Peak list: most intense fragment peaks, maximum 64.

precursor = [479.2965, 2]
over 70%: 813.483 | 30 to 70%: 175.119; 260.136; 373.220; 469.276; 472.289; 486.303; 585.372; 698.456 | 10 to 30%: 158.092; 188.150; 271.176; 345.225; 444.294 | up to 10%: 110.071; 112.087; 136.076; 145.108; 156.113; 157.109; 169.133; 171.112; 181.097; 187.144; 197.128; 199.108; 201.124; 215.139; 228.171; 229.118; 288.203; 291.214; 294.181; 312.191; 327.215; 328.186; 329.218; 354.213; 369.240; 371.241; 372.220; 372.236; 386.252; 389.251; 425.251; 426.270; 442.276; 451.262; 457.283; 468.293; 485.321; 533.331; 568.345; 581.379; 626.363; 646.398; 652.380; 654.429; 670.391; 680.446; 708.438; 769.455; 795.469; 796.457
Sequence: (+144.10)-DIVPTLR (very high)
PTMs: an iTRAQ 4-plex tag on the N-terminus | Elemental formula: C40[13C]3H76N11[15N]O12 | Error: +0.8 ppm | Cleavages seen: 6 of 6 | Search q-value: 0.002 | Protein match: 2-hydroxyacyl-CoA lyase 2 (Ilvbl, Q8BU33) | Location: 184-190 | Organism: Mus musculus | Precursor neutral mass: 956.578 Da
Peak labels: 112.087 immonium R-NH3 | 145.108 cleaved tag | 157.109 y1-H2O | 158.092 y1-NH3 | 169.133 int(VP-CO) | 171.112 int(PT-CO) | 175.119 y1 | 181.097 int(PT-H2O) | 187.144 int(TL-CO) | 197.128 int(VP) | 199.108 int(PT) | 215.139 int(TL) | 260.136 b1 | 271.176 y2-NH3 | 288.203 y2 | 294.181 int(PTL-H2O) | 312.191 int(PTL) | 345.225 a2 | 371.241 y3-H2O | 372.220 y3-NH3 | 373.220 b2 | 389.251 y3 | 444.294 a3 | 468.293 y4-H2O | 469.276 y4-NH3 | 472.289 b3 | 486.303 y4 | 568.345 y5-NH3 | 585.372 y5 | 652.380 b5-H2O | 670.391 b5 | 680.446 y6-H2O | 698.456 y6

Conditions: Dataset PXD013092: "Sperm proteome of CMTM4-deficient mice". Taxonomy: Mus musculus. Sample conditions: material: sperm; itraq mix: Cmtm4 knockout and wild type. Protease: trypsin. Instrument = Q Exactive.